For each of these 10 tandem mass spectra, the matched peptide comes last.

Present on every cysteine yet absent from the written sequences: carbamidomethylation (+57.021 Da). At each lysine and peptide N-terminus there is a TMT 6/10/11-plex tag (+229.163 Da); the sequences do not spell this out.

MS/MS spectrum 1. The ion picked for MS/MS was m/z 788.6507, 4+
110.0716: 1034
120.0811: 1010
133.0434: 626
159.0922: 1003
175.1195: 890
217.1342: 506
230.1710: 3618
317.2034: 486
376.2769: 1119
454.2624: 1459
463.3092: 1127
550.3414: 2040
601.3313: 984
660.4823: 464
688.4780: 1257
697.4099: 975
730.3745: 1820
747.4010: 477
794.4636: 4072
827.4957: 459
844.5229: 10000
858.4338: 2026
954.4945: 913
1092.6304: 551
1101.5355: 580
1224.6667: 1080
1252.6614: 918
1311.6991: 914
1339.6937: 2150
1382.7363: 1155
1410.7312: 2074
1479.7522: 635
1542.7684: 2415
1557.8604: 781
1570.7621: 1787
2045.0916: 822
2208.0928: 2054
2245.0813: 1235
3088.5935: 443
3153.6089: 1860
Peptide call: SHFEQWGTLTDCVVM(+15.99)RDPNTKR, fairly high, 90%
Monoisotopic mass: 3150.5745 Da
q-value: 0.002
Ion assignments: 110.0716 (imm H) | 120.0811 (imm F) | 133.0434 (imm C(cam)) | 159.0922 (imm W) | 175.1195 (y1) | 230.1710 (tag ion) | 317.2034 (b1) | 454.2624 (b2) | 601.3313 (b3) | 730.3745 (b4) | 827.4957 (y5-NH3) | 844.5229 (y5) | 858.4338 (b5) | 1101.5355 (b7)

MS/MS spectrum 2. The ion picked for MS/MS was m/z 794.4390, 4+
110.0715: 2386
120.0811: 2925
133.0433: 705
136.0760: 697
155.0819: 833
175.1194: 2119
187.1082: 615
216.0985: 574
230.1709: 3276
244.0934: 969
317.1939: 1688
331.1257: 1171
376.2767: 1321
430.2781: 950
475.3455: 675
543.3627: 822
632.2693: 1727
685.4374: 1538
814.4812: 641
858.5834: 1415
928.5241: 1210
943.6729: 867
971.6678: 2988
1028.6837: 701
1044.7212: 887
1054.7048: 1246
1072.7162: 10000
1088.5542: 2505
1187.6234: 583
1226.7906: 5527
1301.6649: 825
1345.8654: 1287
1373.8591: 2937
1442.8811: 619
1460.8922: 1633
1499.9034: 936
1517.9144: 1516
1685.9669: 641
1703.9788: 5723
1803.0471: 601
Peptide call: KLASLTPGFSGADVANVCNEAALIAAR, high, 99%
Monoisotopic mass: 3173.7273 Da
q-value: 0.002
Ion assignments: 120.0811 (imm F) | 133.0433 (imm C(cam)) | 155.0819 (internal PG) | 175.1194 (y1) | 216.0985 (internal SGA) | 230.1709 (tag ion) | 244.0934 (internal NE) | 317.1939 (y3) | 331.1257 (internal SGAD) | 430.2781 (y4) | 543.3627 (y5) | 685.4374 (y7) | 814.4812 (y8) | 858.5834 (b4) | 928.5241 (y9) | 943.6729 (a5) | 971.6678 (b5) | 1044.7212 (a6) | 1054.7048 (b6-H2O) | 1072.7162 (b6) | 1088.5542 (y10) | 1187.6234 (y11) | 1226.7906 (b8) | 1301.6649 (y12) | 1345.8654 (a9) | 1373.8591 (b9) | 1442.8811 (b10-H2O) | 1460.8922 (b10) | 1499.9034 (b11-H2O) | 1517.9144 (b11) | 1685.9669 (b13-H2O) | 1703.9788 (b13) | 1803.0471 (b14)

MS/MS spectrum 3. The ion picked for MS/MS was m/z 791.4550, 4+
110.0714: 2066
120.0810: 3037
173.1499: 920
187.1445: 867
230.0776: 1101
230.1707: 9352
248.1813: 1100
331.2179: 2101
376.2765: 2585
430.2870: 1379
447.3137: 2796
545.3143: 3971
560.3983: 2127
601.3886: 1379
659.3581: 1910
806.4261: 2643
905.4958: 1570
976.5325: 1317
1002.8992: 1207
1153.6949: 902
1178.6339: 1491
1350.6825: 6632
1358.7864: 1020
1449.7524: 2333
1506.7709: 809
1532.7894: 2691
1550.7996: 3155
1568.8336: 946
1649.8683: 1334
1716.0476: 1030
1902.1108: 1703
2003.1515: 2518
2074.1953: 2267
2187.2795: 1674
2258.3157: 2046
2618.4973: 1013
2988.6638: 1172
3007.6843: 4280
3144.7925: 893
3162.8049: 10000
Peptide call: TVDNFVALATGEKGFGYKNSK, high, 99%
Monoisotopic mass: 3161.7896 Da
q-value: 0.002
Ion assignments: 120.0810 (imm F) | 230.1707 (tag ion) | 331.2179 (b1) | 376.2765 (y1) | 430.2870 (b2) | 545.3143 (b3) | 659.3581 (b4) | 806.4261 (b5) | 905.4958 (b6) | 976.5325 (b7) | 1358.7864 (y8) | 1716.0476 (y9) | 1902.1108 (y11) | 2003.1515 (y12) | 2074.1953 (y13) | 2187.2795 (y14) | 2258.3157 (y15) | 2618.4973 (y18) | 3162.8049 (prec)

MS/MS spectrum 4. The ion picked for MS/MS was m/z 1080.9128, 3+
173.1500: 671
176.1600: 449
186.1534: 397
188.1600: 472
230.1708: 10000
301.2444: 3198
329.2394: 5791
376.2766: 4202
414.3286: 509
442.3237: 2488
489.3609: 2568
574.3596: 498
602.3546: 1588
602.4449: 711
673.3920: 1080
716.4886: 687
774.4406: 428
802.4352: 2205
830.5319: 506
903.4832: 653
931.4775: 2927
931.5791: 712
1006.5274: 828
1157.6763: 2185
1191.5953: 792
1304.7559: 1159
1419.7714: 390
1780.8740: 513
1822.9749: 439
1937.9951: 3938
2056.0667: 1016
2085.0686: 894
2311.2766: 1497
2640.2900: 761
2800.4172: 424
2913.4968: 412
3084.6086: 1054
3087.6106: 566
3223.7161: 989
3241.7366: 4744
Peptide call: VICAEEPYICKDFPETNNILK, high, 99%
Monoisotopic mass: 3239.7179 Da
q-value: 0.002
Ion assignments: 230.1708 (tag ion) | 301.2444 (a1) | 329.2394 (b1) | 376.2766 (y1) | 414.3286 (a2) | 442.3237 (b2) | 489.3609 (y2) | 574.3596 (a3) | 602.3546 (b3) | 602.4449 (y3) | 673.3920 (b4) | 716.4886 (y4) | 774.4406 (a5) | 802.4352 (b5) | 830.5319 (y5) | 903.4832 (a6) | 931.4775 (b6) | 931.5791 (y6) | 1006.5274 (internal PYICKD) | 1157.6763 (y8) | 1191.5953 (b8) | 1304.7559 (y9) | 1419.7714 (y10)

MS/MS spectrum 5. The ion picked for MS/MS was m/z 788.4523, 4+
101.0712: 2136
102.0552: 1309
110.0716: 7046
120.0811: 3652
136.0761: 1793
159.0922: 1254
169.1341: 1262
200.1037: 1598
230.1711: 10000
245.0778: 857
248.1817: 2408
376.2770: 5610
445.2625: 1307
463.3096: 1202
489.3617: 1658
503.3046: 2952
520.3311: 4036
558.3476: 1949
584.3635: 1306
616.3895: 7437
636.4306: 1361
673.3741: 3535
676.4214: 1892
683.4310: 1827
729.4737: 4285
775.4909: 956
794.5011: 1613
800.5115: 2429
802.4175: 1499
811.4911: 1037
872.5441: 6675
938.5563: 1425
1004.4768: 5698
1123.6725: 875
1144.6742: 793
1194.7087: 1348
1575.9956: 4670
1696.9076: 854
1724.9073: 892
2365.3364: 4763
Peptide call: SSVLIAQQTDTSDPEKVVSAFLK, fairly high, 90%
Monoisotopic mass: 3149.7792 Da
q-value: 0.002
Ion assignments: 101.0712 (imm Q) | 102.0552 (imm E) | 120.0811 (imm F) | 230.1711 (tag ion) | 376.2770 (y1) | 489.3617 (y2) | 503.3046 (b3) | 584.3635 (internal PEK) | 616.3895 (b4) | 636.4306 (y3) | 683.4310 (internal PEKV) | 729.4737 (b5) | 794.5011 (y5) | 800.5115 (b6) | 1575.9956 (y10)

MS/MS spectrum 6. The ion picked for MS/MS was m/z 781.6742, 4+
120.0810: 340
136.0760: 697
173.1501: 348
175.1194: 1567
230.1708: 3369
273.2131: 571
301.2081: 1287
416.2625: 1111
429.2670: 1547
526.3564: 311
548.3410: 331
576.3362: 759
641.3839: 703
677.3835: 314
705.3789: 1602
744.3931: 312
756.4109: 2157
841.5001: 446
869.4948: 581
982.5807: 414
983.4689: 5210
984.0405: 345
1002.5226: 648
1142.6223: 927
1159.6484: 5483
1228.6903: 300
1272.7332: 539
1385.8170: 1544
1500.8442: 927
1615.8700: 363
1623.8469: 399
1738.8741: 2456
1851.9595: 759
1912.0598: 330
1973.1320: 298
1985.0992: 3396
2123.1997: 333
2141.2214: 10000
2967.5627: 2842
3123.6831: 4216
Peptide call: AQFEYDPAKDDLIPCKEAGIR, high, 99%
Monoisotopic mass: 3122.6679 Da
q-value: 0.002
Ion assignments: 120.0810 (imm F) | 136.0760 (imm Y) | 175.1194 (y1) | 230.1708 (tag ion) | 273.2131 (a1) | 301.2081 (b1) | 416.2625 (y4) | 429.2670 (b2) | 526.3564 (internal PAK) | 548.3410 (a3) | 576.3362 (b3) | 641.3839 (internal DPAK) | 677.3835 (a4) | 705.3789 (b4) | 744.3931 (internal PCKE) | 756.4109 (internal PAKDD) | 869.4948 (internal PAKDDL) | 983.4689 (b6) | 1142.6223 (y8-NH3) | 1159.6484 (y8) | 1272.7332 (y9) | 1385.8170 (y10) | 1500.8442 (y11) | 1615.8700 (y12) | 1623.8469 (b10) | 1738.8741 (b11) | 1851.9595 (b12) | 1973.1320 (y13) | 2123.1997 (y15-H2O) | 2141.2214 (y15) | 3123.6831 (prec)

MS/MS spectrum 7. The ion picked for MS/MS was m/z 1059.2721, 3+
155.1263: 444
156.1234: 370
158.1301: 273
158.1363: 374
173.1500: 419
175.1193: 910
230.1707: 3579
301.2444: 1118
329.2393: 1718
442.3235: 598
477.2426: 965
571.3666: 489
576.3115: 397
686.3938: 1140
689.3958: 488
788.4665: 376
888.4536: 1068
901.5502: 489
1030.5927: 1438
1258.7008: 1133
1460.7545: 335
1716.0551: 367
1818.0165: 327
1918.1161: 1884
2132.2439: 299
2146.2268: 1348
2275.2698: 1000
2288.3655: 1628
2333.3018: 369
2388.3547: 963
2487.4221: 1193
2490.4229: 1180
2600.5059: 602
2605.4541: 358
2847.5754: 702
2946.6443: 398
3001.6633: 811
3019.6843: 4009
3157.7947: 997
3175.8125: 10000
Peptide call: VLEDSDLKKSDIDEIVLVGGSTR, high, 99%
Monoisotopic mass: 3174.7956 Da
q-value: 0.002
Ion assignments: 175.1193 (y1) | 230.1707 (tag ion) | 301.2444 (a1) | 329.2393 (b1) | 442.3235 (b2) | 477.2426 (y5) | 571.3666 (b3) | 576.3115 (y6) | 686.3938 (b4) | 689.3958 (y7) | 788.4665 (y8) | 888.4536 (b6) | 901.5502 (y9) | 1030.5927 (y10) | 1258.7008 (y12) | 1460.7545 (y14) | 1716.0551 (b9) | 1818.0165 (y15) | 1918.1161 (b11) | 2146.2268 (b13) | 2275.2698 (b14) | 2288.3655 (y17) | 2388.3547 (b15) | 2487.4221 (b16) | 2490.4229 (y19) | 2600.5059 (b17) | 2605.4541 (y20) | 2847.5754 (y22) | 3175.8125 (prec)

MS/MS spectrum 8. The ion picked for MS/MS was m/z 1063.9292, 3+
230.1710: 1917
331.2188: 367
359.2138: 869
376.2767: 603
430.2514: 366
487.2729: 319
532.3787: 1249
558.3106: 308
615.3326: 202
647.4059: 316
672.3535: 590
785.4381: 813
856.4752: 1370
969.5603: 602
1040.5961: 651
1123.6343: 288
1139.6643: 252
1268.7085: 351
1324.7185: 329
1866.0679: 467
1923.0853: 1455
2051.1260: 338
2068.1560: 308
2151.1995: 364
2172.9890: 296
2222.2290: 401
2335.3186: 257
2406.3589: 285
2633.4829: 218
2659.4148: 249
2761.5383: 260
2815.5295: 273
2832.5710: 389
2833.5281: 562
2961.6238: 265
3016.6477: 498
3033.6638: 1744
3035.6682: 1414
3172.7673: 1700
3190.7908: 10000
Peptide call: EAGAGGLAIAVEGPSKAEISFEDRK, high, 99%
Monoisotopic mass: 3188.7650 Da
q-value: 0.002
Ion assignments: 230.1710 (tag ion) | 331.2188 (a1) | 359.2138 (b1) | 376.2767 (y1) | 430.2514 (b2) | 487.2729 (b3) | 532.3787 (y2) | 558.3106 (b4) | 615.3326 (b5) | 647.4059 (y3) | 672.3535 (b6) | 785.4381 (b7) | 856.4752 (b8) | 969.5603 (b9) | 1040.5961 (b10) | 1123.6343 (y7) | 1139.6643 (b11) | 1268.7085 (b12) | 2051.1260 (y14)

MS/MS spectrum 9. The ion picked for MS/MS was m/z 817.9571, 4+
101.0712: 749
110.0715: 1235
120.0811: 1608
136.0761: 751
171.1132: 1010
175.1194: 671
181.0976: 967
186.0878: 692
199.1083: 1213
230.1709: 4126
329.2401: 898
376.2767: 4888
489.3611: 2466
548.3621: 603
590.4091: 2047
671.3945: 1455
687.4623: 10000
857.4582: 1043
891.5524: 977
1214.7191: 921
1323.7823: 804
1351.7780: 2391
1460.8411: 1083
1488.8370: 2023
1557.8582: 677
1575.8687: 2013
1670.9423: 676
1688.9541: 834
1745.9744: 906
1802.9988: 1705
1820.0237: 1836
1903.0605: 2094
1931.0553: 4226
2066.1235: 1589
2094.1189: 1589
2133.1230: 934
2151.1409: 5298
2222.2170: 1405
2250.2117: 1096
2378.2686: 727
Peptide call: VGAVDADKHHSLGGQYGVQGFPTIK, high, 99%
Monoisotopic mass: 3267.7973 Da
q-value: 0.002
Ion assignments: 101.0712 (imm Q) | 110.0715 (imm H) | 120.0811 (imm F) | 136.0761 (imm Y) | 171.1132 (internal AV) | 181.0976 (internal PT-H2O) | 186.0878 (internal GQ) | 199.1083 (internal PT) | 230.1709 (tag ion) | 329.2401 (b1) | 376.2767 (y1) | 489.3611 (y2) | 590.4091 (y3) | 671.3945 (b5) | 687.4623 (y4) | 857.4582 (b7) | 891.5524 (y6) | 1214.7191 (b8) | 1323.7823 (a9) | 1351.7780 (b9) | 1460.8411 (a10) | 1488.8370 (b10) | 1557.8582 (b11-H2O) | 1575.8687 (b11) | 1670.9423 (b12-H2O) | 1688.9541 (b12) | 1745.9744 (b13) | 1802.9988 (b14) | 1903.0605 (a15) | 1931.0553 (b15) | 2066.1235 (a16) | 2094.1189 (b16) | 2133.1230 (b17-H2O) | 2151.1409 (b17) | 2222.2170 (a18) | 2250.2117 (b18) | 2378.2686 (b19)

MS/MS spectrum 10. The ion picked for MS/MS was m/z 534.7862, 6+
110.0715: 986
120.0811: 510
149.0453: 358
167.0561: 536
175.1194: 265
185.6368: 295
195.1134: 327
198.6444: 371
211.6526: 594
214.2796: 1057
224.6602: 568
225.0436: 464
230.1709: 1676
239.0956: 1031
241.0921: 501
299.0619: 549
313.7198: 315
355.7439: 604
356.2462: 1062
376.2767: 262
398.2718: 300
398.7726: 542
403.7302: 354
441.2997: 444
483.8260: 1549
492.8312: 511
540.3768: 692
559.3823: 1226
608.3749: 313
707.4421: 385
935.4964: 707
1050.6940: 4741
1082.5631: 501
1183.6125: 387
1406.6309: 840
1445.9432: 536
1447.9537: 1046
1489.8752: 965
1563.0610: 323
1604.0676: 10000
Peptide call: HQLVHTGEKPFQCTFEGCGKR, fairly high, 90%
Monoisotopic mass: 3202.6737 Da
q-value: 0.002
Ion assignments: 110.0715 (imm H) | 120.0811 (imm F) | 175.1194 (y1) | 230.1709 (tag ion) | 403.7302 (y5^2) | 608.3749 (b3) | 707.4421 (b4) | 935.4964 (y6) | 1082.5631 (y7) | 1183.6125 (y8)

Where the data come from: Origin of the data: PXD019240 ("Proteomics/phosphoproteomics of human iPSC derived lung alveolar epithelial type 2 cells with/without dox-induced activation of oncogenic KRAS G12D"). Taxonomy: Homo sapiens. The enzyme used for digestion was trypsin. Note that the instrument was Q Exactive HF-X. Where isotope peaks gave a fragment's charge, it was converted to its singly charged m/z.